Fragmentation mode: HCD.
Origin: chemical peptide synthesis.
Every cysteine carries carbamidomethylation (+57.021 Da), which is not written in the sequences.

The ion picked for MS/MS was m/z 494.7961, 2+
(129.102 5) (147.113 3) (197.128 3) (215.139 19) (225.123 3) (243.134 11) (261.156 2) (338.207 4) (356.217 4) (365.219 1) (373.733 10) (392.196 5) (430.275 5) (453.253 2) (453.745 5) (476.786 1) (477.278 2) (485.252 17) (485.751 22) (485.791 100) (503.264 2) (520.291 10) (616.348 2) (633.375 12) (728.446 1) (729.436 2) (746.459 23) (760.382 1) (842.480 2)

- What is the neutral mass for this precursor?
  987.578 Da, obtained as 2 × (m/z − 1.00728).

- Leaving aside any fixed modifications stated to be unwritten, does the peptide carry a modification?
  No modification to report.

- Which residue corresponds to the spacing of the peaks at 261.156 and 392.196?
  A difference of 131.040 is observed; it matches methionine (M), residue mass 131.040.

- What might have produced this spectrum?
  EILLKMNK - confident, 99%

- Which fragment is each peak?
  129.102,y(1)-H2O
147.113,y(1)
215.139,a(2)
225.123,b(2)-H2O
243.134,b(2)
261.156,y(2)
338.207,b(3)-H2O
356.217,b(3)
365.219,y(6)-NH3++
373.733,y(6)++
392.196,y(3)
430.275,y(7)++
485.791,prec-H2O++
503.264,y(4)-NH3
520.291,y(4)
616.348,y(5)-NH3
633.375,y(5)
729.436,y(6)-NH3
746.459,y(6)
842.480,b(7)